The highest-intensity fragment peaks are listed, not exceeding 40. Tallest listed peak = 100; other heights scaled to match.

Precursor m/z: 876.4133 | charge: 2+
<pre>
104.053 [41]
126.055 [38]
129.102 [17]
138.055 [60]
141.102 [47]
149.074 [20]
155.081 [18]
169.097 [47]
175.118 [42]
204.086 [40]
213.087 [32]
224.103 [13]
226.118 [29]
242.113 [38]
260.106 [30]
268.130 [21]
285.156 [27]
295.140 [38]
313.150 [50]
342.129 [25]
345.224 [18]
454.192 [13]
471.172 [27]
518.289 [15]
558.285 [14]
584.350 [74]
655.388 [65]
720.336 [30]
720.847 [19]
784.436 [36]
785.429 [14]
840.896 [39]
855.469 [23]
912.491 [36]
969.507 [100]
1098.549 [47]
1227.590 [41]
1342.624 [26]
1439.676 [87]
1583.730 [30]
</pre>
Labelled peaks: a2 (141.102), int(PG) (155.081), b2 (169.097), y1 (175.118), int(PD) (213.087), int(PGS-H2O) (224.103), b3 (226.118), int(PGS) (242.113), a4 (285.156), b4-H2O (295.140), b4 (313.150), int(PDE) (342.129), y3 (345.224), int(PGSPD) (454.192), int(PDEE) (471.172), y6 (584.350), y7 (655.388), y15++ (720.336), y8 (784.436), y18++ (840.896), y9 (855.469), y10 (912.491), y11 (969.507), y12 (1098.549), y13 (1227.590), y14 (1342.624), y15 (1439.676), y17 (1583.730)
Peptide: APGSPDEEGGAEAPAAGIR
Match probability: 99%
Error: -0.1 ppm
Bond coverage: 15 of 18
Protein: Synemin (SYNM, O15061)

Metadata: In terms of species, the sample is from Homo sapiens. The sample: run type: fraction series; material: post-mortem brain tissue; clinical group: dementia; fraction: ERLIC fraction 13. Fragmentation | HCD.